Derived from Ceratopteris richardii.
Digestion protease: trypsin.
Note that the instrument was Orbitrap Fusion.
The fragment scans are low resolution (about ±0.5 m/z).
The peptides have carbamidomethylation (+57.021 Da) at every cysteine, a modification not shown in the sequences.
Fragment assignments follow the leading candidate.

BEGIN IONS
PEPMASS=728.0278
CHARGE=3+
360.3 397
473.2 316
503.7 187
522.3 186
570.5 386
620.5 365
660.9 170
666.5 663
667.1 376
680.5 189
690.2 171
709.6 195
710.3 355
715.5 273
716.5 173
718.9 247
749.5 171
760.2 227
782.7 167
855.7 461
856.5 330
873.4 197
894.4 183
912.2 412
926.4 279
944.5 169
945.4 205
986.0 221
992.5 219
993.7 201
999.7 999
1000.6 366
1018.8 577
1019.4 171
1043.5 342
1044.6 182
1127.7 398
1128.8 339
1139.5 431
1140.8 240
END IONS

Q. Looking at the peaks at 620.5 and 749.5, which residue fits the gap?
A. Delta = 129.0; match: glutamate (E) (residue mass 129.0).

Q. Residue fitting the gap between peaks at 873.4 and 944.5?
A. The two peaks differ by 71.1; this matches alanine (A), residue mass 71.0.

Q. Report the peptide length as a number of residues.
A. Residue count: 19.

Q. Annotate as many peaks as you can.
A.
y3 +NVK 360.3
y4 +I 473.2
y5 +F 620.5
y6 +E 749.5
y8 +DQ 992.5
y9 +F 1139.5
y9^2 570.5
y17^2 999.7
b8 873.4
b9 +A 944.5
b10 +V 1043.5
b10^2 522.3
b15^2 855.7
b16^2 +I 912.2
b18^2 +NV 1018.8
b9-H2O 926.4
b10 isotope 1044.6

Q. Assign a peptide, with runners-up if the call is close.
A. LAPDFEAEAVFDQEFINVK
Probability correct: 99%

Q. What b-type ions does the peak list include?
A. b8, b9, b10, b15, b16 and b18.

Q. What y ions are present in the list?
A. y3, y4, y5, y6, y8, y9 and y17.

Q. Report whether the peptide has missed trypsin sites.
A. There are none.